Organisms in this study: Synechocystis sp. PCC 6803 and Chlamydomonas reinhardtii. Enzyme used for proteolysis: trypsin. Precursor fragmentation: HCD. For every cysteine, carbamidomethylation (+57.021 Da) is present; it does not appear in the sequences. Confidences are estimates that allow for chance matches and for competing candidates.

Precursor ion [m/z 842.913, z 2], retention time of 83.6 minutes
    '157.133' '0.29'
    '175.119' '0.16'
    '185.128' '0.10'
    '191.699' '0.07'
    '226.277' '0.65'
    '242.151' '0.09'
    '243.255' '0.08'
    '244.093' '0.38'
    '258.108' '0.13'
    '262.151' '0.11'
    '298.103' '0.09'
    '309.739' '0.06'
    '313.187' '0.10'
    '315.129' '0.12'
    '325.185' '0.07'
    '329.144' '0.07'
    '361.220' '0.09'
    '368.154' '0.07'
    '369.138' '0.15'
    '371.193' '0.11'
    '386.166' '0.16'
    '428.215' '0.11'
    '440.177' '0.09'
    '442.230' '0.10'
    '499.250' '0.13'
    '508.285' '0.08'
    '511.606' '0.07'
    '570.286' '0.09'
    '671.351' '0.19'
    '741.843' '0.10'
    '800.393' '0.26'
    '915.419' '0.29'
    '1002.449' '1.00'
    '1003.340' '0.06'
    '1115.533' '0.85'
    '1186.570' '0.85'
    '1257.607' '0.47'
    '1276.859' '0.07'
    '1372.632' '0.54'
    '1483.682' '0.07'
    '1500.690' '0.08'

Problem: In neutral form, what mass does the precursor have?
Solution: Mass (neutral) 1683.811 Da, computed as (m/z − 1.00728) × 2.

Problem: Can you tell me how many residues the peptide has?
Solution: 15 amino acid residues.

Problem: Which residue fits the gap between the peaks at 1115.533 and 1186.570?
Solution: Peak-to-peak difference 71.037; matches alanine (A), residue mass 71.037.

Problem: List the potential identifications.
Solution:
1. ALQDAALSDEYFVSR, very strong, 99%

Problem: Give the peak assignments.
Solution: a2 (157.133), y1 (175.119), b2 (185.128), int(LQ) (242.151), int(QD) (244.093), int(DAA) (258.108), y2 (262.151), b3 (313.187), int(QDA) (315.129), y3 (361.220), int(DAAL) (371.193), int(QDAA) (386.166), b4 (428.215), b5 (499.250), y4 (508.285), b6 (570.286), y5 (671.351), y13-H2O(2+) (741.843), y6 (800.393), y7 (915.419), y8 (1002.449), y9 (1115.533), y10 (1186.570), y11 (1257.607), y12 (1372.632), y13-NH3 (1483.682), y13 (1500.690)

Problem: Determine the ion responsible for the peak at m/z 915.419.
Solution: m/z 915.419: y7, the last 7 residues (DEYFVSR), charge 1+.

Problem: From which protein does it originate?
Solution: Citrate synthase (CHLRE_03g149100v5, A0A2K3DVJ7, Chlamydomonas reinhardtii), residues 382 to 396.

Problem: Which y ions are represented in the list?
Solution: y1, y2, y3, y4, y5, y6, y7, y8, y9, y10, y11, y12 and y13.

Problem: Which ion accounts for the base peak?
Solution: Peak m/z 1002.449 -> y8: the last 8 residues (SDEYFVSR), charge 1+.